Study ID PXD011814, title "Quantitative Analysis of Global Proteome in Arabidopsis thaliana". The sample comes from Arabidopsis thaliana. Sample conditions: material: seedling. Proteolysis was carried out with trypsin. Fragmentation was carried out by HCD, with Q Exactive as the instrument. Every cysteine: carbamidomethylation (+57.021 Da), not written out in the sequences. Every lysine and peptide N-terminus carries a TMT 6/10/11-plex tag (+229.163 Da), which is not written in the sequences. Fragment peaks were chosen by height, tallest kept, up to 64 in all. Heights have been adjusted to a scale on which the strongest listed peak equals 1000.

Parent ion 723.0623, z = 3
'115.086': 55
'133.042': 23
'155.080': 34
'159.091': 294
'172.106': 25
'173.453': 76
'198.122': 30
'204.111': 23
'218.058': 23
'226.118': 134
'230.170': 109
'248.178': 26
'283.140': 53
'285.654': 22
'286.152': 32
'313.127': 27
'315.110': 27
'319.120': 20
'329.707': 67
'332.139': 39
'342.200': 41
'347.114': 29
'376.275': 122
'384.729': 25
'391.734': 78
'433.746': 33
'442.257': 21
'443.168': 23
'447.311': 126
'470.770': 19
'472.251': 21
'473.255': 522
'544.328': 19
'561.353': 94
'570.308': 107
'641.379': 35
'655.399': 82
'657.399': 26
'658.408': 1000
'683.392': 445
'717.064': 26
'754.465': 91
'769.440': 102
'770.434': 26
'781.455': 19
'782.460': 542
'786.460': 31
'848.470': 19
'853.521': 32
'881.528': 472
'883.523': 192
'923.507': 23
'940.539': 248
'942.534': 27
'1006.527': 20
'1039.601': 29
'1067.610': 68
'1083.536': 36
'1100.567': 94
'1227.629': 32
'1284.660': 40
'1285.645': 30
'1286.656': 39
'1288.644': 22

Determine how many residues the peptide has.
16 amino acid residues.

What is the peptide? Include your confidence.
1. AGDPIVVWCGPQPNAK 99%

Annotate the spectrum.
133.042 is imm(C(cam)) | 155.080 is int(GP) | 159.091 is imm(W) | 198.122 is int(PQ-CO) | 218.058 is int(CG) | 226.118 is int(PQ) | 230.170 is cleaved tag | 283.140 is int(GPQ) | 286.152 is int(VW) | 315.110 is int(CGP) | 319.120 is int(WC-CO) | 329.707 is y4^2 | 347.114 is int(WC) | 376.275 is y1 | 433.746 is y6-NH3^2 | 442.257 is y6^2 | 443.168 is int(CGPQ) | 447.311 is y2 | 470.770 is y7^2 | 473.255 is b3 | 544.328 is y3-NH3 | 561.353 is y3 | 570.308 is b4 | 641.379 is y4-NH3 | 655.399 is a5 | 658.408 is y4 | 683.392 is b5 | 717.064 is precursor-H2O^3 | 754.465 is a6 | 769.440 is y5-NH3 | 782.460 is b6 | 786.460 is y5 | 881.528 is b7 | 883.523 is y6 | 923.507 is y7-NH3 | 940.539 is y7 | 1067.610 is b8 | 1083.536 is y8-NH3 | 1100.567 is y8 | 1227.629 is b9 | 1284.660 is b10 | 1286.656 is y9

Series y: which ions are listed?
y1, y2, y3, y4, y5, y6, y7, y8 and y9.

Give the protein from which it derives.
COP9 signalosome complex subunit 3 (AT9943_LOCUS19111, A0A7G2FEI6), residues 728 to 743 (not unique: other genes encoding it, 5).

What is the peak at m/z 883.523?
The peak at m/z 883.523 is assigned to y6, which represents the last 6 residues (PQPNAK), charge 1+.